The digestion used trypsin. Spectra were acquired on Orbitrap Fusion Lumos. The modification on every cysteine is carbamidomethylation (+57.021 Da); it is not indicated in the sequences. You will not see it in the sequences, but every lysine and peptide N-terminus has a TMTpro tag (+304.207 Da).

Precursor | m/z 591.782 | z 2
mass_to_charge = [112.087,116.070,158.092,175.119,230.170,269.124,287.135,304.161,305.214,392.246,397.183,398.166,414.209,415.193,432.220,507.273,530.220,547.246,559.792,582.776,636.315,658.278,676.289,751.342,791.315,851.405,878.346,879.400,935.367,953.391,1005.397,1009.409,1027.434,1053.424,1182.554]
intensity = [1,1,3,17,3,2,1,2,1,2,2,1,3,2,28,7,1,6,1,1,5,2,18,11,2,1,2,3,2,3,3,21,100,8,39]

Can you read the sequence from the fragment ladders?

Neutral precursor mass: 1181.549 Da, from m/z 591.782 at charge 2+.

For the y series, read from the C-terminus and start from water plus a proton (19.018):
y1 175.119: +156.101 = R
y2 304.161: +129.042 = E
y3 432.220: +128.059 = Q
y4 547.246: +115.026 = D
y5 676.289: +129.043 = E
y6 791.315: +115.026 = D
Spacing between the final y ion and MH+: 391.24 = S with the terminal +304.21

Starting from a proton (1.007), the b series reads from the N-terminus:
b1 392.246: +391.239 = S with the terminal +304.21
b2 507.273: +115.027 = D
b3 636.315: +129.042 = E
b4 751.342: +115.027 = D
b5 879.400: +128.058 = Q
Gap from the last b ion to MH+ - H2O: 285.15 = perhaps E + R, or V + W (order unknown)

This spectrum was matched to SDEDQER, which has a computed mass of 1181.548 Da.

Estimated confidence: very strong, 99%
What each peak is:
precursor: 1182.554
y3: 432.220
y5: 676.289
y1: 175.119
b4: 751.342
b2: 507.273
y4: 547.246
b3: 636.315
y1-NH3: 158.092
b5: 879.400
y3-H2O: 414.209
y3-NH3: 415.193
y2: 304.161
y6: 791.315
b1: 392.246
y5-H2O: 658.278
y2-NH3: 287.135
y4-NH3: 530.220
immonium R-NH3: 112.087
a5: 851.405
precursor-H2O²⁺: 582.776
whole tag: 305.214